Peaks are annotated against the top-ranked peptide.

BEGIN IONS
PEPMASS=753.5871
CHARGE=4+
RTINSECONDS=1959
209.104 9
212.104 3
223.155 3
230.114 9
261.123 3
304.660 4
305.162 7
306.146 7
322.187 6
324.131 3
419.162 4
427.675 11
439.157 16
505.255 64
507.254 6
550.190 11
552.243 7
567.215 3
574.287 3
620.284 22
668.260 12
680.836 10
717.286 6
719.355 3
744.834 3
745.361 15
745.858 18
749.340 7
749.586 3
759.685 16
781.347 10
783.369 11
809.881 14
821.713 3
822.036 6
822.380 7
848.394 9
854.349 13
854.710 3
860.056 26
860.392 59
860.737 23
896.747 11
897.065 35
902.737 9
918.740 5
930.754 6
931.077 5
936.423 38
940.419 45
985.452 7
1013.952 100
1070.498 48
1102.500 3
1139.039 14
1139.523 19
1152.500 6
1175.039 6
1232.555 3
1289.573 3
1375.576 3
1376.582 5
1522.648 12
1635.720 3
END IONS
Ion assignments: 505.255 -> y4+ | 620.284 -> y5+ | 719.355 -> y6+ | 848.394 -> y7+ | 680.836 -> y11++ | 745.361 -> y12++ | 809.881 -> y13++ | 860.392 -> y14++ | 940.419 -> y15++ | 1013.952 -> y16++ | 1070.498 -> y17++ | 1139.039 -> y18++ | 759.685 -> y18+++ | 783.369 -> y19+++ | 821.713 -> y20+++ | 1289.573 -> y21++ | 860.056 -> y21+++ | 902.737 -> y22+++ | 936.423 -> y23+++ | 306.146 -> b3+ | 985.452 -> b9+ | 1522.648 -> b13+ | 1102.500 -> y9-NH3+ | 717.286 -> b7-H2O+ | 854.349 -> b8-H2O+ | 427.675 -> b8-H2O++ | 1375.576 -> b12-H2O+ | 1376.582 -> b12-NH3+ | 749.340 -> precursor-NH3++++ | 209.104 -> internal AH | 212.104 -> internal TQ-H2O | 230.114 -> internal TQ | 322.187 -> internal AHI | 324.131 -> internal DAH | 439.157 -> internal DDAH | 745.858 -> y12++ 13C | 749.586 -> precursor-NH3++++ 13C
Leading candidate: GFTQDDAHIFC(+57.02)TEEQIRDEVN(+0.98)GC(+57.02)IR (secure)
Formula: C125H191N37O46S2
Theoretical neutral mass: 3010.3185 Da
Precursor error: +0.3 ppm
Explained intensity: 75%
Cleavages seen: 17 of 24
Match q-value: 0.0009
Observed mass: 3010.319 Da
Order taken from the database: G1-F2, Q15-D18, G22-R25

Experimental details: The protease here was trypsin. Measured on Q Exactive (HCD).